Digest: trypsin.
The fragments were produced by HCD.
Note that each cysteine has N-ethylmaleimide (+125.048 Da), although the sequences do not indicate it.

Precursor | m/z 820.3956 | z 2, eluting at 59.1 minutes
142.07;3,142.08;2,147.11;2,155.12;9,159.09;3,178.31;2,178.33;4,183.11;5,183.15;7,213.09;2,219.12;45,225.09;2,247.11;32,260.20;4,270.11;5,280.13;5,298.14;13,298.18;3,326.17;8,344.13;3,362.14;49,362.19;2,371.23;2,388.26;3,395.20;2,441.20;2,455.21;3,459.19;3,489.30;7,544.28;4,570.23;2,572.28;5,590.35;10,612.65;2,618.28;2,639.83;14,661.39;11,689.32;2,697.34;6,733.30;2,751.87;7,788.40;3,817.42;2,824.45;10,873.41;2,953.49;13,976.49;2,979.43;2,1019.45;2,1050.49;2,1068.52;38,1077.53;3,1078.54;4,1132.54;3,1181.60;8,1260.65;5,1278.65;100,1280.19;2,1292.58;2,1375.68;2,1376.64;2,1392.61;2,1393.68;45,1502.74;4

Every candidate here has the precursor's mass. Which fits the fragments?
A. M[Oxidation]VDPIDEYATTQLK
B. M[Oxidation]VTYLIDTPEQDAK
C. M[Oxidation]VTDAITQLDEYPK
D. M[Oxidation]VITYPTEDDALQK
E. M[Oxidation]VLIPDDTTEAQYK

Candidate A: M[Oxidation]VDPIDEYATTQLK. How many b and y ions does each candidate match? 18 for A, 4 for B, 4 for C, 5 for D and 4 for E.

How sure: confident, 99%
Peak labels: [(147.11, "y1"), (260.20, "y2"), (388.26, "y3"), (489.30, "y4"), (590.35, "y5"), (661.39, "y6"), (824.45, "y7"), (953.49, "y8"), (1068.52, "y9"), (1181.60, "y10"), (1278.65, "y11"), (639.83, "y11++"), (1393.68, "y12"), (697.34, "y12++"), (247.11, "b2"), (362.14, "b3"), (459.19, "b4"), (572.28, "b5"), (371.23, "y3-NH3"), (1260.65, "y11-H2O"), (1375.68, "y12-H2O"), (1376.64, "y12-NH3"), (183.11, "b2-CH4SO"), (298.14, "b3-CH4SO"), (344.13, "b3-H2O"), (395.20, "b4-CH4SO"), (219.12, "a2"), (544.28, "a5"), (788.40, "p-CH4SO++"), (213.09, "int DP"), (326.17, "int DPI"), (441.20, "int DPID"), (455.21, "int PIDE"), (618.28, "int PIDEY"), (689.32, "int PIDEYA")]